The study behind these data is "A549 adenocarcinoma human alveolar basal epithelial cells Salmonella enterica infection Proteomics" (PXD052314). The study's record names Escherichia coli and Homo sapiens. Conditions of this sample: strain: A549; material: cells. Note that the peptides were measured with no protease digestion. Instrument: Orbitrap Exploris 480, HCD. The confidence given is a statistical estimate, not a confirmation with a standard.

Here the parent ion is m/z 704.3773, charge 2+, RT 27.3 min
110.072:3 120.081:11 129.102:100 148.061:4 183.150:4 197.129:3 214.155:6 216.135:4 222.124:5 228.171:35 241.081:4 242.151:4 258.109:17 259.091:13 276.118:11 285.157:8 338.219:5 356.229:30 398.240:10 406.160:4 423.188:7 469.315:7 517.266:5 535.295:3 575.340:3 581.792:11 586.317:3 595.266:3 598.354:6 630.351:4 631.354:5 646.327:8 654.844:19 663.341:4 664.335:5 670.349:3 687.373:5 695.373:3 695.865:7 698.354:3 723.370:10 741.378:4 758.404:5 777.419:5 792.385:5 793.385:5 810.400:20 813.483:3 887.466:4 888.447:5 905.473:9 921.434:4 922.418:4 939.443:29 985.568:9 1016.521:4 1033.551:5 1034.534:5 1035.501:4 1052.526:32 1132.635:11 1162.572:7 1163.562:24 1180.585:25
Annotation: 148.061: y1 +E, 276.118: y2 +Q, 423.188: y3 +F, 723.370: y6 +KTA, 810.400: y7 +S, 939.443: y8 +E, 1052.526: y9 +I, 1180.585: y10 +Q, 654.844: y11 2+ +K, 228.171: b2 +VK, 356.229: b3 +Q, 469.315: b4 +I, 598.354: b5 +E, 813.483: b7 +SK, 985.568: b9 +TA, 1132.635: b10 +F, 258.109: y2-H2O, 259.091: y2-NH3, 406.160: y3-NH3, 792.385: y7-H2O, 921.434: y8-H2O, 922.418: y8-NH3, 1035.501: y9-NH3, 1162.572: y10-H2O, 1163.562: y10-NH3, 581.792: y10-H2O 2+, 646.327: y11-NH3 2+, 338.219: b3-H2O, 398.240: b7-H2O 2+, 695.373: prec-H2O 2+, 695.865: prec-NH3 2+, 214.155: internal QI-CO, 216.135: internal SK, 242.151: internal QI, 120.081: immonium F
Top candidate: VKQIESKTAFQE
Assignment confidence: high
Modifications: none | Error: -0.4 ppm | Matched intensity: 65% | Backbone bonds with an ion: 10 of 11 | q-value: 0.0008 | Species: Homo sapiens | Measured neutral mass: 1406.740 Da | Order not shown by the fragments: T8-A9